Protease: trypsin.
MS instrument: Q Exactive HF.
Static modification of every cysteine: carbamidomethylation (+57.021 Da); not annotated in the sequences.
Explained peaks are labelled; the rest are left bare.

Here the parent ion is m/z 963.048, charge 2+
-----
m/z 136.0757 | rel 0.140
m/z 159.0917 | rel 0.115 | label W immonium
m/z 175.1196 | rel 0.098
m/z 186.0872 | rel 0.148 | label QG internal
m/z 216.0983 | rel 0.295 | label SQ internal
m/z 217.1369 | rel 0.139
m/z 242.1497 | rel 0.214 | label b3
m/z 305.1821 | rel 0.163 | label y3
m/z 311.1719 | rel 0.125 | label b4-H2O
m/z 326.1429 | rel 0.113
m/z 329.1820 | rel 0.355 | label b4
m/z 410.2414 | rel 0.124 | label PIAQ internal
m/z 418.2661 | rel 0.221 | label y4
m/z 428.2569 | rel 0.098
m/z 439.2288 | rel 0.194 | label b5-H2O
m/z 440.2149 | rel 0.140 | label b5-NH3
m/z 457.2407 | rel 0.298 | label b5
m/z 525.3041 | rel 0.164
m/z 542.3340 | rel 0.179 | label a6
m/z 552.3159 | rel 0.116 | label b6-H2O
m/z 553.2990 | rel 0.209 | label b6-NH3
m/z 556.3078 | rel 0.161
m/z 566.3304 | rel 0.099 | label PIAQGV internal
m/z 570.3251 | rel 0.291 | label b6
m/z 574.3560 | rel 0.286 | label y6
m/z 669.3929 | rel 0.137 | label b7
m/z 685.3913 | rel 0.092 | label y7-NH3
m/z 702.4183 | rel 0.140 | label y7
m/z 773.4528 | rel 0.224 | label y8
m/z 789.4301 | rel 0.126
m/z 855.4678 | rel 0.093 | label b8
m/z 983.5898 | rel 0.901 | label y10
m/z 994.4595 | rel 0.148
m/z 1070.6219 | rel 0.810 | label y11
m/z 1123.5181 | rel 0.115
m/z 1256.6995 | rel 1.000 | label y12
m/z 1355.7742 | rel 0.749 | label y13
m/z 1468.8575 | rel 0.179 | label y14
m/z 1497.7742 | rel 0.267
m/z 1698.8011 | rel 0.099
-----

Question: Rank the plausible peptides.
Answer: AGISQIVWSPIAQGVLTGK (0.99)

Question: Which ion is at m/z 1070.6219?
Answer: The identity of the m/z 1070.6219 peak is y11: the last 11 residues (SPIAQGVLTGK), charge 1+.

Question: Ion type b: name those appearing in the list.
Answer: b3, b4, b5, b6, b7 and b8.

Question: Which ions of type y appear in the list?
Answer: y3, y4, y6, y7, y8, y10, y11, y12, y13 and y14.

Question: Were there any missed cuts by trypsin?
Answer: Zero missed sites.